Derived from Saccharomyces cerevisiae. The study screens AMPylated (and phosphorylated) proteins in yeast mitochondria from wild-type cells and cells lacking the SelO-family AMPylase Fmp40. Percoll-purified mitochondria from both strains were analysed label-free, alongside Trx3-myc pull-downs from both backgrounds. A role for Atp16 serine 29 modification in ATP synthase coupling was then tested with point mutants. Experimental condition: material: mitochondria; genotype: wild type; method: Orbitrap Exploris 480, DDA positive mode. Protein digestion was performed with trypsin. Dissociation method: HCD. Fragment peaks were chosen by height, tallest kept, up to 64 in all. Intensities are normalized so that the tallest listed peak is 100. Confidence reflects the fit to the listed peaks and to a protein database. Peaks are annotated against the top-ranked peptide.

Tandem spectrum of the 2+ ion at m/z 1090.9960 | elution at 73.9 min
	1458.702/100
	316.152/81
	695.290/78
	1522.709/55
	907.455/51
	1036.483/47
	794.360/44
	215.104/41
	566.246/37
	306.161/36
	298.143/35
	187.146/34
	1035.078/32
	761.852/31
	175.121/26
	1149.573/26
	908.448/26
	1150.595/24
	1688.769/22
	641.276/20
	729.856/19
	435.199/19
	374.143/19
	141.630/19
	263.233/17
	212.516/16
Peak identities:
y1 +R: 175.121
y2 +M: 306.161
y3 +E: 435.199
y4 +M: 566.246
y5 +E: 695.290
y6 +V: 794.360
y7 +L: 907.455
y8 +E: 1036.483
y9 +L: 1149.573
y12 +PEM[+15.9949]: 1522.709
y12 2+: 761.852
b2 +VD: 215.104
b3 +T: 316.152
y12-CH4SO: 1458.702
y12-CH4SO 2+: 729.856
y14-CH4SO: 1688.769
b3-H2O: 298.143
b6-H2O: 641.276
internal-PEM[+15.9949]: 374.143
Best match: VDTIDDPEM[+15.9949]LELVEMEMR
Estimated probability: 0.99
Mods: oxidation on M9
Monoisotopic mass: 2179.9687 Da
Precursor mass error: +4.0 ppm
Bond coverage: 12 of 17
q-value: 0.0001
From protein: Elongation factor Tu, mitochondrial (TUF1, P02992)
Residues: 174-191